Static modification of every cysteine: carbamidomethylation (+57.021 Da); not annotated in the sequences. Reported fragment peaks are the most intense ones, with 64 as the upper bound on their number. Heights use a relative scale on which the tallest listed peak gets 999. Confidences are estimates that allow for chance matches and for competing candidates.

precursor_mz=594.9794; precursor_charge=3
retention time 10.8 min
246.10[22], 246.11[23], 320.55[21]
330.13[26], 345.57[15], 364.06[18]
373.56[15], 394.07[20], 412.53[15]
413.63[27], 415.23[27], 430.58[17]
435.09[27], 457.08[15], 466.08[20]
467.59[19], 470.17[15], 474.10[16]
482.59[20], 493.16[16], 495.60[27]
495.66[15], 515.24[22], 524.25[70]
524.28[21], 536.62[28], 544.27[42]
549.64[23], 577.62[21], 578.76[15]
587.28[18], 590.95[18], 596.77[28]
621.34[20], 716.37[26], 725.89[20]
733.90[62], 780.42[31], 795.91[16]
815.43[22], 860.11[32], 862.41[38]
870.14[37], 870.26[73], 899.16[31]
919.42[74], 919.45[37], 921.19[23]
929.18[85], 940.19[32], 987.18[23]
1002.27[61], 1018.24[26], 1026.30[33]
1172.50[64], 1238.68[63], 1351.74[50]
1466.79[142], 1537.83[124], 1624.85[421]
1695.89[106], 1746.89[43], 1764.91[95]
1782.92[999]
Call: SASADLSRSKTTSASSVK
Reliability: fairly confident, 90%
Formula: C71H127N23O30 | Matched intensity: 56% | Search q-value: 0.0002 | Organism: Mus musculus | Precursor neutral mass: 1781.916 Da | Order taken from the database: S7-K10, T11-K18
Ions assigned:
246.11  b3
544.27  b11-NH3++
733.90  y14++
780.42  y8
1238.68  y12
1351.74  y13
1466.79  y14
1537.83  y15
1624.85  y16
1695.89  y17
1782.92  prec

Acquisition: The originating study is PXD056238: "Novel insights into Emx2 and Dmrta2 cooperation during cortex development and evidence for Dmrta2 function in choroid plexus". Source species: Mus musculus. Proteolysis was carried out with trypsin. Measurements were performed with timsTOF Pro as the instrument.